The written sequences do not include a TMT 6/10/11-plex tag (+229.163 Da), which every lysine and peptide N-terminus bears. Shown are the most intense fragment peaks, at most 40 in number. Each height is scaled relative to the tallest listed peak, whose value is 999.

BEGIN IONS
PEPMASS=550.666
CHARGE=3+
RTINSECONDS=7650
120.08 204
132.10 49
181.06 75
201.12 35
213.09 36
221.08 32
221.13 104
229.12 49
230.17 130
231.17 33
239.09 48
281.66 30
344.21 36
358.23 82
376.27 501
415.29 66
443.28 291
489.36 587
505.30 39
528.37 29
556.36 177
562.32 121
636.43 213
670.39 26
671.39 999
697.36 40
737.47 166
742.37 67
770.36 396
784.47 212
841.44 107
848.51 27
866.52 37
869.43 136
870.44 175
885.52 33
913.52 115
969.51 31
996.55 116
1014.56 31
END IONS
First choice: GGVIDLETFLK
Confidence: 0.99
PTMs: only the fixed ones
Calculated monoisotopic mass: 1648.9806 Da
Cleavages seen: 9 of 10
Species: Drosophila melanogaster
Measured neutral mass: 1648.976 Da
Fragment annotation: 120.08 (Imm-F) | 201.12 (internal ID-CO) | 229.12 (internal ID) | 230.17 (whole tag) | 344.21 (b2) | 376.27 (y1) | 415.29 (a3) | 443.28 (b3) | 489.36 (y2) | 528.37 (a4) | 556.36 (b4) | 636.43 (y3) | 671.39 (b5) | 737.47 (y4) | 784.47 (b6) | 848.51 (y5-H2O) | 866.52 (y5) | 885.52 (a7) | 913.52 (b7) | 996.55 (b8-H2O) | 1014.56 (b8)

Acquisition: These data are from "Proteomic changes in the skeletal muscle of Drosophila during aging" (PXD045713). Taxonomy: Drosophila melanogaster. Experimental condition: run type: fraction series; strain: w1118; material: thorax (skeletal muscle), male; mixed conditions: age 1 week and 8 weeks; fraction: 2. Proteins were proteolysed with trypsin. Instrument = Orbitrap Fusion; fragmentation = HCD.